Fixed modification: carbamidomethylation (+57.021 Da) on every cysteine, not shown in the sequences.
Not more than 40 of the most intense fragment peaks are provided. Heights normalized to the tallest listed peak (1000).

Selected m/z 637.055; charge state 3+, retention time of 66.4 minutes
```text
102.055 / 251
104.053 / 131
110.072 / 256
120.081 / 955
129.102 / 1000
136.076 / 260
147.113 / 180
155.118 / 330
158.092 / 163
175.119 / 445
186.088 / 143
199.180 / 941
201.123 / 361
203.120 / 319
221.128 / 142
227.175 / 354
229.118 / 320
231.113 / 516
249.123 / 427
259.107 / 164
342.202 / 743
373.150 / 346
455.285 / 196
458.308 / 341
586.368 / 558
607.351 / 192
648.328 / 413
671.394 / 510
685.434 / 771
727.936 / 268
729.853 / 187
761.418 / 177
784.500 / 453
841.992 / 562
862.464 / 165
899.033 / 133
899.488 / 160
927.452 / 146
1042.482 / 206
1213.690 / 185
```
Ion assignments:
175.119,y1 +R
458.308,y4 +AVI
586.368,y5 +Q
685.434,y6 +V
784.500,y7 +V
1213.690,y11
607.351,y11 2+
671.394,y12 2+ +K
727.936,y13 2+ +L
841.992,y15 2+ +DL
227.175,b2 +LL
342.202,b3 +D
455.285,b4 +L
158.092,y1-NH3
199.180,a2
201.123,LD-CO internal
229.118,LD internal
102.055,imm(E)
Potential peptides:
#1 LLDLLKGDEKVVQAVIR 99%
Mods: none
Bonds covered: 10 of 16
From protein: Outer dynein arm-docking complex subunit 3 (ODAD3, A5D8V7)
Measured neutral mass: 1908.143 Da
Order not shown by the fragments: G7-K10, A14-I16

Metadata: Sample source (organism): Homo sapiens. Sample conditions: material: ejaculated spermatozoa. Enzyme used for proteolysis: trypsin. Method used for fragmentation: HCD.